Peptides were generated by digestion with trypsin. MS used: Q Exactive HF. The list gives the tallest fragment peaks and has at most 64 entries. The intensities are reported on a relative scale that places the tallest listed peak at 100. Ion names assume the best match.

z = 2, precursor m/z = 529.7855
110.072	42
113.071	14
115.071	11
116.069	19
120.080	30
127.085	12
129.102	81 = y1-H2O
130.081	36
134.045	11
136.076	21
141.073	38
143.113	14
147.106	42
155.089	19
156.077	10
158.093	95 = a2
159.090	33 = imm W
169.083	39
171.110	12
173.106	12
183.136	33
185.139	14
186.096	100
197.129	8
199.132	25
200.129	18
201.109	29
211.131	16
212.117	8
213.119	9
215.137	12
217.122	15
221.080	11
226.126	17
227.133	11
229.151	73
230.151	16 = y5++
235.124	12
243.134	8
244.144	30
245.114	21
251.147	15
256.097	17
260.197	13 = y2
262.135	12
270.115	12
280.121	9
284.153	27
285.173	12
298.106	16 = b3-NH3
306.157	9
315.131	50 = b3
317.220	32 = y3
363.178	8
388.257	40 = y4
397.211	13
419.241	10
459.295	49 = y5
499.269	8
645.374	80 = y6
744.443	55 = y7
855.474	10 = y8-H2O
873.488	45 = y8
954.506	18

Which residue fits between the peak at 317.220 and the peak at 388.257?
Subtraction gives 71.037, which matches the residue mass of alanine (A) (71.037).

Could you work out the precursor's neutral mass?
Mass (neutral) 1057.556 Da, computed as (m/z − 1.00728) × 2.

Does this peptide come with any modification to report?
No, nothing to report.

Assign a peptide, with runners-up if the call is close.
NAEVWAAGLK
Reliability: 0.99
Alternatives: none in contention

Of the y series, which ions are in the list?
y2, y3, y4, y5, y6, y7 and y8.

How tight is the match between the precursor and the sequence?
The m/z should be 529.7851 in theory, so the error is +0.8 ppm.